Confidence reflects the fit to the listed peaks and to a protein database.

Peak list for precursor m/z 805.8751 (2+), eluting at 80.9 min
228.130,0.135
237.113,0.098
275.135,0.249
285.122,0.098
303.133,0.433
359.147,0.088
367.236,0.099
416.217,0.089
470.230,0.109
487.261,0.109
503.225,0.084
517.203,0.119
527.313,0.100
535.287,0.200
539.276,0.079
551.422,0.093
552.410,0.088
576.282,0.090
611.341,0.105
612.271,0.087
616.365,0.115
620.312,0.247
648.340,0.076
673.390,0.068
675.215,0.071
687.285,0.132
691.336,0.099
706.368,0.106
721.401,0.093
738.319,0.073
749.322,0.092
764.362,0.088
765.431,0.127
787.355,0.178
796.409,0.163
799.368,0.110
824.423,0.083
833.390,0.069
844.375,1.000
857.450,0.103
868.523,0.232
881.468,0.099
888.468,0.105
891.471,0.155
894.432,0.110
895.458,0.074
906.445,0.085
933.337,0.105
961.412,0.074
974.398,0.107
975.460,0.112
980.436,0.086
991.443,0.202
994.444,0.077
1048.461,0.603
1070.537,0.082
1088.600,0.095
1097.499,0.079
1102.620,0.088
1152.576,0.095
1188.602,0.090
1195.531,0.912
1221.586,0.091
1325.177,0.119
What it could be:
- (+26.02)-EFIFGFPPC(+57.02)WER (low, 40%)
- another sequence or form (low, 60%)
Marked peaks:
- 844.375: y6
- 1195.531: y9
- 1048.461: y8
- 303.133: b2
- 275.135: a2
- 620.312: b5
- 991.443: y7
- 285.122: b2-H2O
- 416.217: b3

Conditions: The origin of the sample is Arabidopsis thaliana. Recorded for this sample: extract: IgG bead affinity purification, in-gel tryptic digest. The proteins underwent trypsin digestion. Spectra from maXis.